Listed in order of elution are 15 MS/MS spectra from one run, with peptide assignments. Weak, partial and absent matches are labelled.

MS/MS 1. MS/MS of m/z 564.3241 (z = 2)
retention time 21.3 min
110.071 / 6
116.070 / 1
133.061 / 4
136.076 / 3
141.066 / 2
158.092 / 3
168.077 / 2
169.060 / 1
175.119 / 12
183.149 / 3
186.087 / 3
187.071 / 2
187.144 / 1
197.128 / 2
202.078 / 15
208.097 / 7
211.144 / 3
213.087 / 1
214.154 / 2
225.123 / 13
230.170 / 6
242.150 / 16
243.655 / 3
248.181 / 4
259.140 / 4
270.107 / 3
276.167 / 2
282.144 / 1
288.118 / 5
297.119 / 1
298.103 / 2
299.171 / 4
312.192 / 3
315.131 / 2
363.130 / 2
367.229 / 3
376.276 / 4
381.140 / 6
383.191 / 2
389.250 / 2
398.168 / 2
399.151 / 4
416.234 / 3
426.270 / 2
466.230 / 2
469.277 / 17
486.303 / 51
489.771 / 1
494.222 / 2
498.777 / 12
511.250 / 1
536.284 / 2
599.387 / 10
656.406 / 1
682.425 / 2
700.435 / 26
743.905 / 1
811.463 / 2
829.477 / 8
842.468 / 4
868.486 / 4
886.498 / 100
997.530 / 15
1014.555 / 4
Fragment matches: y1 +R = 175.119, y2 +T = 276.167, y3 +L = 389.250, y4 +P = 486.303, y5 +I = 599.387, y6 +T = 700.435, y7 +E = 829.477, y8 +G = 886.498, y9 +Q = 1014.555, b2 +LQ = 242.150, b3 +G = 299.171, y1-NH3 = 158.092, y2-NH3 = 259.140, y4-NH3 = 469.277, y6-H2O = 682.425, y7-H2O = 811.463, y8-H2O = 868.486, y9-NH3 = 997.530, y9-H2O²⁺ = 498.777, b2-NH3 = 225.123, b3-NH3 = 282.144, b5-H2O = 511.250, a2 = 214.154, int. GE-H2O = 169.060, int. IP-CO = 183.149, int. QG = 186.087, int. GE = 187.071, int. IP = 211.144, int. GET-H2O = 270.107, int. GET = 288.118, int. QGE-H2O = 297.119, int. TIP = 312.192, int. QGE = 315.131
Interpretation: LQGETIPLTR
Chance of being right: 0.99
Could also be: nothing close

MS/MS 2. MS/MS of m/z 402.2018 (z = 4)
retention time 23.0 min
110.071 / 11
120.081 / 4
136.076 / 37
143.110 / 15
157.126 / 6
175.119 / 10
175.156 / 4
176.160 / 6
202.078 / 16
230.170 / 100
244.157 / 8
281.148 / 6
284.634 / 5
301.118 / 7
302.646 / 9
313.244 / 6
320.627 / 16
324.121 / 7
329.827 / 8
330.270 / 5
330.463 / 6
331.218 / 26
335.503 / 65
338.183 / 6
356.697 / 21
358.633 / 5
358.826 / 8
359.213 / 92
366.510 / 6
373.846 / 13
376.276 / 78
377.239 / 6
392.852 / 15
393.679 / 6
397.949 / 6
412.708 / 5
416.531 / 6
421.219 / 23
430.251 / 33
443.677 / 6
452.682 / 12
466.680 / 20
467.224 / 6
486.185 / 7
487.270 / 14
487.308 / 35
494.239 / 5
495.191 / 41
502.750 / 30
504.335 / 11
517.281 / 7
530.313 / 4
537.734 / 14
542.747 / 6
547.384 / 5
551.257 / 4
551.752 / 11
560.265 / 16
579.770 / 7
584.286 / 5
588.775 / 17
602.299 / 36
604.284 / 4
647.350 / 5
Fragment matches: y1 +K[TMT6plex] = 376.276, y2 +Q = 504.335, y5²⁺ +E[Cation:Ca]GL = 421.219, y6²⁺ +Y = 502.750, y7²⁺ +D = 560.265, y8²⁺ +G = 588.775, b1 +[TMT6plex]-E = 359.213, b2 +A = 430.251, b3 +G = 487.270, b4 +D = 602.299, y2-NH3 = 487.308, y2-NH3²⁺ = 244.157, y5-NH3²⁺ = 412.708, y6-NH3²⁺ = 494.239, y7-H2O²⁺ = 551.257, y7-NH3²⁺ = 551.752, y8-H2O²⁺ = 579.770, b4-H2O = 584.286, a1 = 331.218, precursor-NH3⁴⁺ = 397.949, immonium Y = 136.076, tag ion = 230.170
Interpretation: [TMT6plex]-EAGDYEGLQK[TMT6plex] and a calcium ion in place of two protons (+37.947 Da), position not fixed by the fragments
Chance of being right: 0.90
Could also be: nothing close

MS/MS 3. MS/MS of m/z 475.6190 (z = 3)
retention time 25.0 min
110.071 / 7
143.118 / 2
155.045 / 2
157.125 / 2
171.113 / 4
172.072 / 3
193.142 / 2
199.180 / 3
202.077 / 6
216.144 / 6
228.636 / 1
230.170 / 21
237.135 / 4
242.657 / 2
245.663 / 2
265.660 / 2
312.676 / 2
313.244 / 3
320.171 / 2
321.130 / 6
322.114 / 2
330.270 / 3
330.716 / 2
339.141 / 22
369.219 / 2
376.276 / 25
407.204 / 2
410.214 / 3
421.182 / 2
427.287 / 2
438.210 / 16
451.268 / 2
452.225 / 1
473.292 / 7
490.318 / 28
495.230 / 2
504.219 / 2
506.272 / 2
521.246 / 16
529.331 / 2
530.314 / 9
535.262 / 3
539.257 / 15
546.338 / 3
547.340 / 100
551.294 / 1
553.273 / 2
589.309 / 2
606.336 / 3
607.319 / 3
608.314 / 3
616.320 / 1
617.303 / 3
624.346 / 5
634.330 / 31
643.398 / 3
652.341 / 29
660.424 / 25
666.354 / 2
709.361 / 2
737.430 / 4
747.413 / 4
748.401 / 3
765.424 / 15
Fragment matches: y1 +K[TMT6plex] = 376.276, y2 +N = 490.318, y2²⁺ = 245.663, y3 +G = 547.340, y4 +L = 660.424, y4²⁺ = 330.716, b3 +SNH = 339.141, b4 +V = 438.210, b5 +T = 539.257, b6 +L = 652.341, b7 +I = 765.424, y2-NH3 = 473.292, y3-H2O = 529.331, y3-NH3 = 530.314, y3-NH3²⁺ = 265.660, y4-NH3 = 643.398, b3-H2O = 321.130, b3-NH3 = 322.114, b4-NH3 = 421.182, b5-H2O = 521.246, b6-H2O = 634.330, b7-H2O = 747.413, b7-NH3 = 748.401, a4 = 410.214, a6 = 624.346, a7 = 737.430, int. LG-CO = 143.118, int. LG = 171.113, int. GN = 172.072, int. HV = 237.135, int. HVTL = 451.268, int. NHVT = 452.225, immonium H = 110.071, tag ion = 230.170
Interpretation: SNHVTLILGNK[TMT6plex]
Chance of being right: 0.99
Could also be: nothing close

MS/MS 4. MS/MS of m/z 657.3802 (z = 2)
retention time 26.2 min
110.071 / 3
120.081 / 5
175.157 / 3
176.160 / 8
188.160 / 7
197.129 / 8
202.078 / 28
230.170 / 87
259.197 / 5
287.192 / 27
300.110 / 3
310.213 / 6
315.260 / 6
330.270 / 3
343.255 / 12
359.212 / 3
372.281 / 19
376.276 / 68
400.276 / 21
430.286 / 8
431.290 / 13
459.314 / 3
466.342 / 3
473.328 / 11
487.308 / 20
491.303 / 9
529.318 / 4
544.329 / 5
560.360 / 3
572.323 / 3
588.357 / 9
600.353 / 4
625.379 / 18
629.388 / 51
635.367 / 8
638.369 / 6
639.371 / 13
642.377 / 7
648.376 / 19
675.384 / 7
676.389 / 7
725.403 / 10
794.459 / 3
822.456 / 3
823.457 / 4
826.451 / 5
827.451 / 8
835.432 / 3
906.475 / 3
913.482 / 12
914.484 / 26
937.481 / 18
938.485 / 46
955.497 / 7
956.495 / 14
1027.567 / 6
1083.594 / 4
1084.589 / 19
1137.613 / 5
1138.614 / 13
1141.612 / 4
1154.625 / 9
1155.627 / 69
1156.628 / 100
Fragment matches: y1 +K[TMT6plex] = 376.276, y2 +D = 491.303, y3 +F = 638.369, y4 +S = 725.403, y5 +T = 826.451, y6 +S = 913.482, b1 +[TMT6plex]-G = 287.192, b2 +I = 400.276, b3 +S = 487.308, b4 +T = 588.357, b5 +S = 675.384, b6 +F = 822.456, b7 +D = 937.481, a1 = 259.197, a2 = 372.281, a3 = 459.314, a4 = 560.360, a6 = 794.459, immonium F = 120.081, tag ion = 230.170, y3 isotope = 639.371, b5 isotope = 676.389, b6 isotope = 823.457, y5 isotope = 827.451, y6 isotope = 914.484, b7 isotope = 938.485
Interpretation: [TMT6plex]-GISTSFDK[TMT6plex] at M+1
Chance of being right: 0.99
Could also be: nothing close

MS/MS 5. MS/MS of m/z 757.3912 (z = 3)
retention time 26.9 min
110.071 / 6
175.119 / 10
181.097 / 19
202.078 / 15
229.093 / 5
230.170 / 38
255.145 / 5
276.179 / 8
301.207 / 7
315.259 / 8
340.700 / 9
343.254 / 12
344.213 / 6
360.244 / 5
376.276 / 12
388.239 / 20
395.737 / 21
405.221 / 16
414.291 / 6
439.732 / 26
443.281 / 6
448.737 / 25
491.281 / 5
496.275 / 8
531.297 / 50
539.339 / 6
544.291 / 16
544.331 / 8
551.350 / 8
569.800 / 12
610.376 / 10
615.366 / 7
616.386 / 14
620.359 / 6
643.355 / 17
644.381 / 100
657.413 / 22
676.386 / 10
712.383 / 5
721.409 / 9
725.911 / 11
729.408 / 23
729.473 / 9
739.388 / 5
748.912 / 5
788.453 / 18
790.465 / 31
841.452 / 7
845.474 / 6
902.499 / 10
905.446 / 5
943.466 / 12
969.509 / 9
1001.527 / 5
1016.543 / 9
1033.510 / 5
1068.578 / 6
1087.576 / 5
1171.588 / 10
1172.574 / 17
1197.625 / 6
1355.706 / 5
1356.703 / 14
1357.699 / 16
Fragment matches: no ion series assigned
Interpretation: no confident match

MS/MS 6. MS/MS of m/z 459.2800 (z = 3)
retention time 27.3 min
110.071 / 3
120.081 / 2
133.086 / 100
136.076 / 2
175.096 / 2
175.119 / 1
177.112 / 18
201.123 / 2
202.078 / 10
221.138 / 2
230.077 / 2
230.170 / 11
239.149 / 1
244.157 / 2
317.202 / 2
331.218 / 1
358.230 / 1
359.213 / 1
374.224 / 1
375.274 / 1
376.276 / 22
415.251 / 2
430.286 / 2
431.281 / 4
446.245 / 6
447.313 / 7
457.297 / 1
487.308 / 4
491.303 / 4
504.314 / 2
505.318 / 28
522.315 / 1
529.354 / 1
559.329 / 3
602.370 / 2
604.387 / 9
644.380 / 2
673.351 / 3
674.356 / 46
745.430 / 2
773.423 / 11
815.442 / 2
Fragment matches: y1 +K[TMT6plex] = 376.276, y2 +A = 447.313, b1 +[TMT6plex]-S = 317.202, b2 +L = 430.286, b3 +V = 529.354, b4 +D = 644.380, tag ion = 230.170
Interpretation: [TMT6plex]-SLVDN[Deamidated]GLAK[TMT6plex]
Chance of being right: 0.60
Could also be: [TMT6plex]-SLVDNGLAK[TMT6plex] at M+1 0.20

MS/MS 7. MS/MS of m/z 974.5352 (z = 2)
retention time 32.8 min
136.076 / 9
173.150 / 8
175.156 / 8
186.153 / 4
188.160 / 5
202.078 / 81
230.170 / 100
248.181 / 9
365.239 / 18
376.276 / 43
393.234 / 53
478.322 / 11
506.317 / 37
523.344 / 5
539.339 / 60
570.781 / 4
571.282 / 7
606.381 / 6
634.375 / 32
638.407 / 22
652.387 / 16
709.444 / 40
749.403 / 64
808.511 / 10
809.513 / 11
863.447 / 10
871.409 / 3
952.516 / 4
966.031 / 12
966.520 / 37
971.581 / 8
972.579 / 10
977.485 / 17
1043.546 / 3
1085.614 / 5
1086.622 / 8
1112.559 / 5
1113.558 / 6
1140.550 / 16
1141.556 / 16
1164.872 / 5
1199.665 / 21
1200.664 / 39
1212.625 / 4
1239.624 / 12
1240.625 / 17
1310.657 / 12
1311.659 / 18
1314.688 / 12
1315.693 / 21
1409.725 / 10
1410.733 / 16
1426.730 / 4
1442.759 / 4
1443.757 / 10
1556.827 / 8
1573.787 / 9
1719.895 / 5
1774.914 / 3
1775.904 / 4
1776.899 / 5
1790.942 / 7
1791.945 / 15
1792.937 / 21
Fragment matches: y1 +K[TMT6plex] = 376.276, y2 +Y = 539.339, y3 +V = 638.407, y4 +A = 709.444, y5 +V = 808.511, y6 +Y = 971.581, y7 +N = 1085.614, y8 +N = 1199.665, y9 +N[Deamidated] = 1314.688, y10 +Q = 1442.759, b1 +[TMT6plex]-Y = 393.234, b2 +L = 506.317, b3 +Q = 634.375, b4 +N[Deamidated] = 749.403, b5 +N = 863.447, b6 +N = 977.485, b7 +Y = 1140.550, b8 +V = 1239.624, b9 +A = 1310.657, b10 +V = 1409.725, a1 = 365.239, a2 = 478.322, a3 = 606.381, a7 = 1112.559, immonium Y = 136.076, tag ion = 230.170, a7 isotope = 1113.558, b7 isotope = 1141.556, b8 isotope = 1240.625, b9 isotope = 1311.659, b10 isotope = 1410.733
Interpretation: [TMT6plex]-YLQN[Deamidated]NNYVAVYK[TMT6plex]
Chance of being right: 0.99
Could also be: nothing close

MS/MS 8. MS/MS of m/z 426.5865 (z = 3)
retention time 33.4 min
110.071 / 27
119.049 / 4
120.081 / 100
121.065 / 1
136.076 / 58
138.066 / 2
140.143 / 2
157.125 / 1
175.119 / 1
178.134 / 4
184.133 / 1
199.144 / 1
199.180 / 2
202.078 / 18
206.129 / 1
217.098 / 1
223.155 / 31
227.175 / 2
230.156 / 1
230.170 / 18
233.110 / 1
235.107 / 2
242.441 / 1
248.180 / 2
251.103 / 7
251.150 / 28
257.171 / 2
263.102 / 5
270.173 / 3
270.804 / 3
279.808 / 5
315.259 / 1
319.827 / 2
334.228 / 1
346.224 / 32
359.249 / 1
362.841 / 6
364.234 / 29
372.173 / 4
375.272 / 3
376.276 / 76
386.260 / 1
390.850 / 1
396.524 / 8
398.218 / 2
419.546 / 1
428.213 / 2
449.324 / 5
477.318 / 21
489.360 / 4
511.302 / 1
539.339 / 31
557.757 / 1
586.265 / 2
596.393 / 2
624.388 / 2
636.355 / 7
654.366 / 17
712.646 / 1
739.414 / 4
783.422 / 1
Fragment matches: y1 +K[TMT6plex] = 376.276, y2 +Y = 539.339, y2²⁺ = 270.173, y3 +D = 654.366, b2 +HI = 251.150, b3 +L = 364.234, b4 +L = 477.318, b5 +F = 624.388, b6 +D = 739.414, y1-NH3 = 359.249, y3-H2O = 636.355, y4-H2O = 783.422, b3-H2O = 346.224, b4-H2O²⁺ = 230.156, a2 = 223.155, a4 = 449.324, a5 = 596.393, int. IL-CO = 199.180, int. IL = 227.175, int. FD-CO = 235.107, int. FD = 263.102, immonium H = 110.071, immonium F = 120.081, immonium Y = 136.076, tag ion = 230.170
Interpretation: HILLFDYK[TMT6plex]
Chance of being right: 0.99
Could also be: nothing close

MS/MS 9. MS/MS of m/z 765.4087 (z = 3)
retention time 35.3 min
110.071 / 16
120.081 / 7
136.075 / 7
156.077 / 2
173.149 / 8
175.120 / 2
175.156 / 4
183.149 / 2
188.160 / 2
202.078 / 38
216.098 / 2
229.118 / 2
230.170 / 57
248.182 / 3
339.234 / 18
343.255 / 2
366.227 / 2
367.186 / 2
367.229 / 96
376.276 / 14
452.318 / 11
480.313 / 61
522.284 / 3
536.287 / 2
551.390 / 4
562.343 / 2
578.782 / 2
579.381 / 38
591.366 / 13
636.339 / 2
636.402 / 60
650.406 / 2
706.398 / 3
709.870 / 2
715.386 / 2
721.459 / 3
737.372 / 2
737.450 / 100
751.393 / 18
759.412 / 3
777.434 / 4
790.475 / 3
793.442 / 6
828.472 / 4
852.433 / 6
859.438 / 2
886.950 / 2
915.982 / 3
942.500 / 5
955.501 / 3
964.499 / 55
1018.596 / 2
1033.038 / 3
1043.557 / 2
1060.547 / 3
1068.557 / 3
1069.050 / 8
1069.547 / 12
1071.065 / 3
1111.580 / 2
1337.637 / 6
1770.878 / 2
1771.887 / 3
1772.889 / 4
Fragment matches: no ion series assigned
Interpretation: not identified

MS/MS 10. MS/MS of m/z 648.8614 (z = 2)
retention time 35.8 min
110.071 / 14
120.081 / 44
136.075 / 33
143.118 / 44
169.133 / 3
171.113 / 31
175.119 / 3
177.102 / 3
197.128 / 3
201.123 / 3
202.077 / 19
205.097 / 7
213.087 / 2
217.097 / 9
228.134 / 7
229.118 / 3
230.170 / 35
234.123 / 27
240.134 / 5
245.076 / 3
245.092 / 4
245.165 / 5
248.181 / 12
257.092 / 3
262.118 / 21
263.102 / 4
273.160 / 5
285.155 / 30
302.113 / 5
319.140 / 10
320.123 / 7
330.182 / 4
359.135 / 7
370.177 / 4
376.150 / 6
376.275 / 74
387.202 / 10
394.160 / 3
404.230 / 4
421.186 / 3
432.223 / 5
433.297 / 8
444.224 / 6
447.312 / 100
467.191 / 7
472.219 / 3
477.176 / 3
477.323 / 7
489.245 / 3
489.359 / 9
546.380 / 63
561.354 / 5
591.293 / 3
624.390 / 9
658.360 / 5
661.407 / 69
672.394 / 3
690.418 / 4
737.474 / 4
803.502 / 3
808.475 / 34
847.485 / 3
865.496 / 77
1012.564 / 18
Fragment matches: y1 +K[TMT6plex] = 376.275, y2 +A = 447.312, y3 +V = 546.380, y4 +D = 661.407, y5 +F = 808.475, y6 +G = 865.496, y7 +F = 1012.564, b2 +GL = 171.113, b3 +N = 285.155, b4 +F = 432.223, b5 +G = 489.245, y6-H2O = 847.485, b5-NH3 = 472.219, a2 = 143.118, a4 = 404.230, int. FG-CO = 177.102, int. FG = 205.097, int. LN = 228.134, int. NF-CO = 234.123, int. NF = 262.118, int. FD = 263.102, int. NFG = 319.140, int. GFD = 320.123, int. FGFD = 467.191, immonium F = 120.081, tag ion = 230.170
Interpretation: GLNFGFDVAK[TMT6plex]
Chance of being right: 0.99
Could also be: nothing close

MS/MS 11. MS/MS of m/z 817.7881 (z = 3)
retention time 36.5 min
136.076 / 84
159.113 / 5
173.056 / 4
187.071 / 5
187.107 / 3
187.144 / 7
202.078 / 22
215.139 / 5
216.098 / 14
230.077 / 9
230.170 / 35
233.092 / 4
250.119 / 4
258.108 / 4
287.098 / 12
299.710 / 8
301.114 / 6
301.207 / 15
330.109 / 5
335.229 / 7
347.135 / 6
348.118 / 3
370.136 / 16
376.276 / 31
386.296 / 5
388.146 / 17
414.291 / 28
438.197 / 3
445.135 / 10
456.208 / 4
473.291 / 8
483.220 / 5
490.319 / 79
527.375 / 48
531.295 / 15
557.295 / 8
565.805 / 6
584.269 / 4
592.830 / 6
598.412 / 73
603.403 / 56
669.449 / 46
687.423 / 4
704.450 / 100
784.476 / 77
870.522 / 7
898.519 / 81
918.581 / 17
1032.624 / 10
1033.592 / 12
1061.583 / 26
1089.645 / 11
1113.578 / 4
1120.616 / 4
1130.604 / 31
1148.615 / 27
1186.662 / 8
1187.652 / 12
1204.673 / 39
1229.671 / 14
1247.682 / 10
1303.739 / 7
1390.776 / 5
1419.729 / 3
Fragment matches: y1 +K[TMT6plex] = 376.276, y2 +N = 490.319, y3 +L = 603.403, y4 +T = 704.450, y6 +TL = 918.581, y7 +N = 1032.624, y8 +G = 1089.645, y9 +N[Deamidated] = 1204.673, y10 +V = 1303.739, y11 +S = 1390.776, b1 +[TMT6plex]-A = 301.207, b2 +I = 414.291, b3 +L = 527.375, b4 +A = 598.412, b5 +A = 669.449, b6 +D = 784.476, b7 +N = 898.519, b8 +Y = 1061.583, b9 +S = 1148.615, b10 +V = 1247.682, b12 +N[Deamidated]G = 1419.729, y2-NH3 = 473.291, y4-NH3 = 687.423, y9-H2O = 1186.662, y9-NH3 = 1187.652, b9-H2O = 1130.604, b10-H2O = 1229.671, a2 = 386.296, a7 = 870.522, a8 = 1033.592, a9 = 1120.616, int. SV-CO = 159.113, int. N[Deamidated]G = 173.056, int. AD = 187.071, int. SV = 187.107, int. TL-CO = 187.144, int. TL = 215.139, int. NT = 216.098, int. DN = 230.077, int. AAD = 258.108, int. N[Deamidated]GN = 287.098, int. ADN = 301.114, int. N[Deamidated]GNT = 388.146, immonium Y = 136.076, tag ion = 230.170
Interpretation: [TMT6plex]-AILAADNYSVN[Deamidated]GNTLTLNK[TMT6plex]
Chance of being right: 0.90
Could also be: [TMT6plex]-ALLAADNYSVN[Deamidated]GNTLTLNK[TMT6plex] 0.10

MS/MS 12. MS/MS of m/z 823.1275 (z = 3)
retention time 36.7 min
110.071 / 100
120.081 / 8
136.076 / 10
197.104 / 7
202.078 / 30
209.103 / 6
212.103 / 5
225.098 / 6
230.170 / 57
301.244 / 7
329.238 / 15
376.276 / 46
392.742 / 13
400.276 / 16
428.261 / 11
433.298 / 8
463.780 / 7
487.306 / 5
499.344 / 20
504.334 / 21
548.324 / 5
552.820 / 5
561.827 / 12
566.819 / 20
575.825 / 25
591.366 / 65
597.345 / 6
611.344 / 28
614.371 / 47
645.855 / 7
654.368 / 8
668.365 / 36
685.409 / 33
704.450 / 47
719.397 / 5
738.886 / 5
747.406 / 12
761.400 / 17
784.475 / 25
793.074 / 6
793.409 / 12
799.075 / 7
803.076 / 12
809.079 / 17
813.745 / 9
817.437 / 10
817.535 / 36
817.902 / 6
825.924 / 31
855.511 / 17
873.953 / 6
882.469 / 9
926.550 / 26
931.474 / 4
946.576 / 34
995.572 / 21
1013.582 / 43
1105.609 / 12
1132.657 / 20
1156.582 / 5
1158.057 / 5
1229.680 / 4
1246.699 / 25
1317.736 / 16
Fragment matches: y1 +K[TMT6plex] = 376.276, y2 +Q = 504.334, y3 +S = 591.366, y4 +L = 704.450, y5 +L = 817.535, y6 +E = 946.576, y7 +W = 1132.657, y8 +N = 1246.699, y9 +A = 1317.736, b1 +[TMT6plex]-V = 329.238, b2 +A = 400.276, b3 +V = 499.344, b4 +N[Deamidated] = 614.371, b5 +A = 685.409, b6 +V = 784.475, b7 +A = 855.511, b8 +A = 926.550, b9 +S = 1013.582, b10²⁺ +H = 575.825, b11²⁺ +A = 611.344, b12²⁺ +N = 668.365, b13²⁺ +W = 761.400, b14²⁺ +E = 825.924, b15²⁺ +L = 882.469, y2-NH3 = 487.306, y8-NH3 = 1229.680, b4-NH3 = 597.345, b9-H2O = 995.572, b10-H2O²⁺ = 566.819, b15-NH3²⁺ = 873.953, a1 = 301.244, int. SH-CO = 197.104, int. HA = 209.103, int. SH = 225.098, immonium H = 110.071, tag ion = 230.170
Interpretation: [TMT6plex]-VAVN[Deamidated]AVAASHANWELLSQK[TMT6plex]
Chance of being right: 0.99
Could also be: nothing close

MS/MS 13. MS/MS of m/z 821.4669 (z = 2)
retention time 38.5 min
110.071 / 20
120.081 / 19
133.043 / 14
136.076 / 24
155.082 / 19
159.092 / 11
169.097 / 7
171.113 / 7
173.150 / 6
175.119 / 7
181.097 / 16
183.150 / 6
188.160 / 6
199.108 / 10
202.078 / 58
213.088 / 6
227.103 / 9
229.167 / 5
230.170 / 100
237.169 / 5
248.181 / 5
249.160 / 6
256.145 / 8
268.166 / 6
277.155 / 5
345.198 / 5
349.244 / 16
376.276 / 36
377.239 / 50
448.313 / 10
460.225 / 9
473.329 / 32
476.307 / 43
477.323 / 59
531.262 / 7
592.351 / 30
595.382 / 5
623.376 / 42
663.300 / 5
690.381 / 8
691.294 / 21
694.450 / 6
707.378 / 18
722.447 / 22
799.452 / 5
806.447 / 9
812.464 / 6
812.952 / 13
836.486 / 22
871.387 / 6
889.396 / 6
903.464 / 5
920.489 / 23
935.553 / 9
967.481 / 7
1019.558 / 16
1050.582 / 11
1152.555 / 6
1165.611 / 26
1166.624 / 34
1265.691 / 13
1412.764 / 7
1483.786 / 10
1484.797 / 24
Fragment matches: y1 +K[TMT6plex] = 376.276, y2 +T = 477.323, y3 +D = 592.351, y4 +D = 707.378, y5 +V = 806.447, y6 +N = 920.489, y7 +V = 1019.558, y8 +F = 1166.624, y9 +V = 1265.691, b1 +[TMT6plex]-F = 377.239, b2 +V = 476.307, b3 +F = 623.376, b4 +V = 722.447, b5 +N = 836.486, b6 +V = 935.553, b7 +D = 1050.582, b8 +D = 1165.611, y6-NH3 = 903.464, a1 = 349.244, a2 = 448.313, a3 = 595.382, a4 = 694.450, precursor-H2O²⁺ = 812.464, precursor-NH3²⁺ = 812.952, immonium F = 120.081, tag ion = 230.170
Interpretation: [TMT6plex]-FVFVNVDDTK[TMT6plex]
Chance of being right: 0.99
Could also be: nothing close

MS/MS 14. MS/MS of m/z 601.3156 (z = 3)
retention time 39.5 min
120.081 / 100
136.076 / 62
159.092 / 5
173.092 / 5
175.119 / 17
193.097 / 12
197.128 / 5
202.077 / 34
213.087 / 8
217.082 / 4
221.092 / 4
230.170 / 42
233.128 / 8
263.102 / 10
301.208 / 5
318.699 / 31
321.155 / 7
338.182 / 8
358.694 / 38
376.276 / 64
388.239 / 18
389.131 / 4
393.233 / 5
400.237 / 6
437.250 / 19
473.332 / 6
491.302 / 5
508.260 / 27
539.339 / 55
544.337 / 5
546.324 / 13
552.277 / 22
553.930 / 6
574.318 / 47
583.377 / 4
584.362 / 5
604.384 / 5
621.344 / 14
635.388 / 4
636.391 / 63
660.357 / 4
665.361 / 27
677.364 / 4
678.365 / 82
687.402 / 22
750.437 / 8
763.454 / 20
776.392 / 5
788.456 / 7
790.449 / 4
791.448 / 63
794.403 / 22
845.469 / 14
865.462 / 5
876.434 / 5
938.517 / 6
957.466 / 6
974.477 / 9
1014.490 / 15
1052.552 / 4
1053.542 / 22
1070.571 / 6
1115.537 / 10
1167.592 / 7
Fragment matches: y1 +R = 175.119, y2 +Y = 338.182, y3 +V = 437.250, y4 +D = 552.277, y5 +I = 665.361, y6 +E = 794.403, y7 +Y = 957.466, y8 +G = 1014.490, y9 +T = 1115.537, b1 +[TMT6plex]-A = 301.208, b2 +S = 388.239, b3 +W = 574.318, b4 +L = 687.402, b5 +T = 788.456, b6 +G = 845.469, y2-NH3 = 321.155, y6-H2O = 776.392, a3 = 546.324, immonium Y = 136.076, immonium W = 159.092, tag ion = 230.170
Interpretation: [TMT6plex]-ASWLTGYEIDVYR
Chance of being right: 0.99
Could also be: nothing close

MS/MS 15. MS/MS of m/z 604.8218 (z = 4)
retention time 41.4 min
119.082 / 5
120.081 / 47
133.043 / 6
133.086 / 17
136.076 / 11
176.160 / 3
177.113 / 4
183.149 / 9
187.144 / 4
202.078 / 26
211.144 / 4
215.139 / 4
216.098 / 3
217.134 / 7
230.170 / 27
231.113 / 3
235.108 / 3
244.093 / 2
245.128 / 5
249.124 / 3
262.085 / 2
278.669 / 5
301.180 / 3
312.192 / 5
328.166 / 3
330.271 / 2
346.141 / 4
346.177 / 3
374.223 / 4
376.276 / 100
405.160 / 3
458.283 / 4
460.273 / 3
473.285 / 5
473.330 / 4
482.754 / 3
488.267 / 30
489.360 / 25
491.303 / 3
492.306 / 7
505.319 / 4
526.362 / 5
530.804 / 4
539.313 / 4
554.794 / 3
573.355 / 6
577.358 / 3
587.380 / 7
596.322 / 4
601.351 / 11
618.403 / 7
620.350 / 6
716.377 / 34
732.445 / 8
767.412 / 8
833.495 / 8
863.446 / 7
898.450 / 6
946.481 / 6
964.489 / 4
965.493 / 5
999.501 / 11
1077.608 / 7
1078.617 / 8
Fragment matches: y1 +K[TMT6plex] = 376.276, y2 +L = 489.360, y3 +E = 618.403, y4 +N = 732.445, y5 +T = 833.495, y7 +PF = 1077.608, y7²⁺ = 539.313, y14⁴⁺ = 482.754, b2 +[TMT6plex]-GS = 374.223, b3 +N = 488.267, b4 +I = 601.351, b5 +D = 716.377, b6 +F = 863.446, b7 +T = 964.489, b7-H2O = 946.481, a3 = 460.273, a4 = 573.355, int. TL-CO = 187.144, int. TL = 215.139, int. TN = 216.098, int. PF-CO = 217.134, int. FT-H2O = 231.113, int. NE = 244.093, int. PF = 245.128, int. FT = 249.124, int. TC[Carbamidomethyl] = 262.085, int. PFT-H2O = 328.166, int. PFT = 346.177, int. C[Carbamidomethyl]PF = 405.160, immonium F = 120.081, immonium C(cam) = 133.043, tag ion = 230.170, b7 isotope = 965.493, y7 isotope = 1078.617
Interpretation: [TMT6plex]-GSNIDFTLTC[Carbamidomethyl]PFTNELK[TMT6plex] at M+1
Chance of being right: 0.99
Could also be: nothing close

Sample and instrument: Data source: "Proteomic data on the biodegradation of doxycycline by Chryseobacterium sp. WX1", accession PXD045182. The material is from Chryseobacterium sp. P567. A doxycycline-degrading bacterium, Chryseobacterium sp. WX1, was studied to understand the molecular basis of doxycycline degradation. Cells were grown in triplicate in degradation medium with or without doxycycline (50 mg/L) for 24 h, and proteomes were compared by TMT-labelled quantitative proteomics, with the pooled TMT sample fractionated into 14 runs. Experimental condition: strain: WX1; material: cells; time: 24 h; medium: doxycycline degradation medium. Protein digestion was performed with trypsin. MS/MS on Orbitrap Exploris 480, fragmentation by HCD.